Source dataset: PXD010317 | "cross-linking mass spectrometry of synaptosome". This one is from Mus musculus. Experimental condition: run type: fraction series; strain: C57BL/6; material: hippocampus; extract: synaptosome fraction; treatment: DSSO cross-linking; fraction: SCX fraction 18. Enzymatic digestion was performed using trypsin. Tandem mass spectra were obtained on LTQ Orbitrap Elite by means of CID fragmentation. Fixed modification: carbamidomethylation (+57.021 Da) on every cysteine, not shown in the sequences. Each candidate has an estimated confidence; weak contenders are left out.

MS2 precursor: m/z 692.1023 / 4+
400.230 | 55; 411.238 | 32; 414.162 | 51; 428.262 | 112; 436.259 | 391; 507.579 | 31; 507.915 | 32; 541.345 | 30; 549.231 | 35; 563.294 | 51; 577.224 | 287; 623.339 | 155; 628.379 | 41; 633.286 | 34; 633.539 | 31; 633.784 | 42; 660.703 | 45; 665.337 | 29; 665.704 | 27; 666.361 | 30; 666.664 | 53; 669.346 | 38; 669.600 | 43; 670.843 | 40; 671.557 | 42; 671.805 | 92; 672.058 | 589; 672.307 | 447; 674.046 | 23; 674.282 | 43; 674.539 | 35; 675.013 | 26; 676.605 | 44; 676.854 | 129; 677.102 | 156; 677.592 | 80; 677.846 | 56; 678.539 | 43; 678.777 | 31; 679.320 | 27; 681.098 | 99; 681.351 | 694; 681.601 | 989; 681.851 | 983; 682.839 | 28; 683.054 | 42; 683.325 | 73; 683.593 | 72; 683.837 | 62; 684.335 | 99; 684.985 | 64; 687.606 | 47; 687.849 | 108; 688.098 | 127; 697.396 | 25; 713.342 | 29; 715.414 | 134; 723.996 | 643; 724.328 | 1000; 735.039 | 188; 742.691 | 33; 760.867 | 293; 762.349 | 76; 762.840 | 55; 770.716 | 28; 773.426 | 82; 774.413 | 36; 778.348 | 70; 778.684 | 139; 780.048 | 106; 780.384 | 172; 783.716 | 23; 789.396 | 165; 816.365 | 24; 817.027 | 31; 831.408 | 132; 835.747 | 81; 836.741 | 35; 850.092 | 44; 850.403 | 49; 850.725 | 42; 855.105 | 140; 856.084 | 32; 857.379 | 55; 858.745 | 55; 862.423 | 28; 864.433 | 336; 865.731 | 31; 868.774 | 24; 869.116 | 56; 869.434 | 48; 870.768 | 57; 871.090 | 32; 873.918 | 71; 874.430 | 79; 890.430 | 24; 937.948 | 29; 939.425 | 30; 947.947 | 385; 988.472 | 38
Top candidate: (carb)-TVRYPITQSRPGCYGDRSSLPGVR (very weak, 35%) / something else (moderate, 65%)
Neutral mass: 2764.380 Da
Annotation:
428.262: y(4)
541.345: y(5)
628.379: y(6)
715.414: y(7)
436.259: y(8)^2
683.837: y(12)^2
760.867: y(14)^2
507.579: y(14)^3
735.039: y(20)^3
789.396: y(21)^3
400.230: b(3)
563.294: b(4)
773.426: b(6)
623.339: b(10)^2
780.384: b(13)^2
890.430: b(15)^2
947.947: b(16)^2
684.335: b(17)^3
713.342: b(18)^3
780.048: b(20)^3
831.408: b(22)^3
864.433: b(23)^3
411.238: y(4)-17
697.396: y(7)-18
873.918: y(16)-17^2
937.948: y(17)-17^2
988.472: y(18)-17^2
939.425: b(16)-17^2
687.606: p-18^4
687.849: p-17^4
507.915: y(14)^3 M+1
688.098: p-17^4 M+1